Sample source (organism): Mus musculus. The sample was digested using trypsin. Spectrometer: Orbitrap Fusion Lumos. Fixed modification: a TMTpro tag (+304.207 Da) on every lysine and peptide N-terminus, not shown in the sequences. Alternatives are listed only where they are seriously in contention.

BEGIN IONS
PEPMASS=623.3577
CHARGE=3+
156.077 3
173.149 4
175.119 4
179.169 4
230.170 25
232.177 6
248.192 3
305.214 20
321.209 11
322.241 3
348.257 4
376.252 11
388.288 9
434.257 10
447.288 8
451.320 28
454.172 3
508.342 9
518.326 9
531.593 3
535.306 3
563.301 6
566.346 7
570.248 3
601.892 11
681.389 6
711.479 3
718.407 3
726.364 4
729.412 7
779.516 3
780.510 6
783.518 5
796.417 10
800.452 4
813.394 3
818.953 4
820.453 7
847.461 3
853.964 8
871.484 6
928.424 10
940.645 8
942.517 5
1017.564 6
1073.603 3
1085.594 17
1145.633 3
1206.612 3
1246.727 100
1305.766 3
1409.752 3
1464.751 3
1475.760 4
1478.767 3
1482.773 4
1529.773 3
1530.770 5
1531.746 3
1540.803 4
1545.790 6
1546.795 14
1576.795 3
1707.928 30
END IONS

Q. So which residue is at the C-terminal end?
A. Lysine [K].

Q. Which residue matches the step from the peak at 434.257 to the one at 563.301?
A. The step is 129.044; glutamate (E) has residue mass 129.043 and matches it.

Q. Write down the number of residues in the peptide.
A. It contains 8 residues.

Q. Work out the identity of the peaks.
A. 305.214 is intact tag | 434.257 is b1 | 451.320 is y1 | 508.342 is y2 | 535.306 is a2 | 563.301 is b2 | 726.364 is b3 | 813.394 is b4 | 928.424 is b5 | 940.645 is y3 | 1305.766 is y6

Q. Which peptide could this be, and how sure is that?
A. EEYSDKGK
Probability correct: 99%

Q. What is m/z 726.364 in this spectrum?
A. The ion at m/z 726.364 is b3, corresponding to the first 3 residues (EEY), charge 1+.